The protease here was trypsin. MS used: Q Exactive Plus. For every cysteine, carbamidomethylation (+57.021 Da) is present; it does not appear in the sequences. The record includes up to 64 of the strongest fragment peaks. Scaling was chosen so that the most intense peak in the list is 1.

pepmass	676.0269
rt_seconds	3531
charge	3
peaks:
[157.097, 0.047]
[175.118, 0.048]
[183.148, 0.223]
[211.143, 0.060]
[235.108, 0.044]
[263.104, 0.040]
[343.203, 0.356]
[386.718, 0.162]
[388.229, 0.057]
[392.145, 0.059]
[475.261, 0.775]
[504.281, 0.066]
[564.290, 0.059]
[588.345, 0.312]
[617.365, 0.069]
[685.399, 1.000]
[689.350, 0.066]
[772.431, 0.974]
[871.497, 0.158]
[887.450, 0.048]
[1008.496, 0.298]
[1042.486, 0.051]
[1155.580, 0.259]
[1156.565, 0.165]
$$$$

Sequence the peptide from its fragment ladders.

The precursor appears at m/z 676.0269 with charge 3+; its neutral mass is 2025.059 Da.

For the y series, read from the C-terminus and start from water plus a proton (19.018):
y1 175.118: +156.100 = R
y? 388.229: +213.111 = tentatively G + R, or N + V, order unknown
y? 475.261: +87.032 = S
y? 588.345: +113.084 = L/I
y? 685.399: +97.054 = P
y? 772.431: +87.032 = S
y? 871.497: +99.066 = V
Between the last y ion and the whole peptide (MH+): 1154.57 = a gap of unknown composition

b ladder, starting at 1.007 for a proton, read from the N-terminus:
b? 504.281: +503.274 = a gap of unknown composition
b? 617.365: +113.084 = L/I
b? 1008.496: +391.131 = a gap of unknown composition
b? 1155.580: +147.084 = F

These singly charged ions give only part of the sequence: (503.274 Da)L(391.131 Da)FVSPLS(213.111 Da)R. Leu and Ile weigh the same, so both are written L.

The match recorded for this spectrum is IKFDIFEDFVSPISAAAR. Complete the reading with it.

Gap 503.274 -> IKFD (503.274)
Gap 391.131 -> FED (391.138)
Gap 213.111 -> AAA (213.111)
The whole peptide comes to 2025.057 Da, against 2025.059 measured.

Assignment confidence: confident
Explained peaks: 685.40 -> y7+, 772.43 -> y8+, 475.26 -> y5+, 343.20 -> y7++, 588.35 -> y6+, 1008.50 -> b8+, 1155.58 -> b9+, 183.15 -> int(PI-CO), 386.72 -> y8++, 871.50 -> y9+, 617.37 -> b5+, 504.28 -> b4+, 211.14 -> int(PI), 392.15 -> int(FED), 388.23 -> y4+, 175.12 -> y1+, 235.11 -> int(FD-CO), 263.10 -> int(FD)